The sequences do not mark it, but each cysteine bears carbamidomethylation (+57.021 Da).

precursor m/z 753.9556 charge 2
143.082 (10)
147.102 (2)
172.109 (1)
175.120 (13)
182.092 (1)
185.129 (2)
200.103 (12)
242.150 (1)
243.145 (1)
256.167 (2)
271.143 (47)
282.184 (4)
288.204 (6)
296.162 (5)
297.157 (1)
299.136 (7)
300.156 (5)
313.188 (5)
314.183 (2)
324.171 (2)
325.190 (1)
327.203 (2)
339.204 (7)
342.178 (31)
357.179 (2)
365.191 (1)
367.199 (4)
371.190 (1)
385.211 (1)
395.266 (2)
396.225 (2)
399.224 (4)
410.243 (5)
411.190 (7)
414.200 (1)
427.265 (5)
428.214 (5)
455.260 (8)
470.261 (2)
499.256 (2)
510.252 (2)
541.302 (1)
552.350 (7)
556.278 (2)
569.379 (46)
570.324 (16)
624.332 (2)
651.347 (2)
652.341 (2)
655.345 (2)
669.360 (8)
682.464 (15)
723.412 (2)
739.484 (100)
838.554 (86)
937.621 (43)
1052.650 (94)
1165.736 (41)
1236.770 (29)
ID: AAQALDVVGLPAIIR (near certain, 99%)
Mods: none
Elemental formula: C68H119N19O19
Monoisotopic mass: 1505.8930 Da
Precursor mass error: +2.4 ppm
Matched intensity: 89%
Bond coverage: 11 of 14
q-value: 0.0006
Protein's organism: Brucella abortus
Observed mass: 1505.897 Da
Fragment annotation: b2 (143.082), internal-AQ-CO (172.109), y1 (175.120), internal-AL (185.129), internal-AQ (200.103), a3 (243.145), internal-VVG (256.167), b3 (271.143), internal-LPA (282.184), y2 (288.204), internal-ALD (300.156), internal-QAL (313.188), a4 (314.183), b4-H2O (324.171), internal-GLPA (339.204), b4 (342.178), internal-LPAI (395.266), internal-ALDV (399.224), a5 (427.265), internal-QALD (428.214), b5 (455.260), y5-NH3 (552.350), y5 (569.379), b7-H2O (651.347), b7 (669.360), y6 (682.464), y7 (739.484), y8 (838.554), y9 (937.621), y10 (1052.650), y11 (1165.736), y12 (1236.770)

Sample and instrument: The origin of the sample is Brucella abortus. Brucella abortus was exposed for 3 h to seven single stresses (serum, nutrient starvation, acid/heat/salt/osmotic, peroxide/nitric oxide, oxygen deficiency, iron limitation, polymyxin B) and a combined multi-stress, then compared with a control grown in tryptic soy broth. Label-free proteomics quantified the proteome changes, with two biological and two technical replicates per condition. Sample details: strain: 104-M; material: cells. The proteins were cleaved with trypsin. Note that the instrument was Q Exactive.